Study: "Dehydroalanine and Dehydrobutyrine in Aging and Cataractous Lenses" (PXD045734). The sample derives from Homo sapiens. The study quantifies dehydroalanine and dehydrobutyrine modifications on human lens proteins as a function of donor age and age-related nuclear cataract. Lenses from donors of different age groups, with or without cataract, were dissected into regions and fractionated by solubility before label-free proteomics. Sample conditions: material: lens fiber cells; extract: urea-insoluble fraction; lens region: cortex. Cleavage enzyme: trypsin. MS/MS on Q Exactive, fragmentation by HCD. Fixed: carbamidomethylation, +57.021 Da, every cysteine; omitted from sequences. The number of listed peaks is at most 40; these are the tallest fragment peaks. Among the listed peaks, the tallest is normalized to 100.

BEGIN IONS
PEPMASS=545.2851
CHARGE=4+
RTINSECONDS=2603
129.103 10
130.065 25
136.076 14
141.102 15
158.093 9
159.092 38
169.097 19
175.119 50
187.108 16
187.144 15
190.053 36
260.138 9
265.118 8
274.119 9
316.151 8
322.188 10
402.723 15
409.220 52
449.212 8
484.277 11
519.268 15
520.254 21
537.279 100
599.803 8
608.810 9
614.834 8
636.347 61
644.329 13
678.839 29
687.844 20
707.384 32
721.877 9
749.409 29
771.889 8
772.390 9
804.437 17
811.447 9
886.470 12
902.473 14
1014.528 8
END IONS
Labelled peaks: 175.119 y(1) +R, 322.188 y(2) +F, 409.220 y(3) +S, 537.279 y(4) +Q, 636.347 y(5) +V, 707.384 y(6) +A, 804.437 y(7) +P, 402.723 y(7) 2+, 449.212 b(3) +EYR, 902.473 b(7), 608.810 b(10) 2+ +WGA, 644.329 b(11) 2+ +A, 687.844 b(12) 2+ +S, 771.889 b(14) 2+ +PA, 158.093 y(1)-NH3, 519.268 y(4)-H2O, 520.254 y(4)-NH3, 260.138 y(4)-H2O 2+, 599.803 b(10)-H2O 2+, 678.839 b(12)-H2O 2+, 265.118 a(2), 141.102 PA-CO internal, 169.097 PA internal, 136.076 imm. Y, 159.092 imm. W, 772.390 b(14) 2+ isotope
First choice: EYRKPIDWGAASPAVQSFR (99%)
PTMs: none
Calculated monoisotopic mass: 2177.1018 Da
Mass error: +4.4 ppm
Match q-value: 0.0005
Precursor neutral mass: 2177.111 Da
Order not shown by the fragments: E1-R3, K4-D7, W8-A10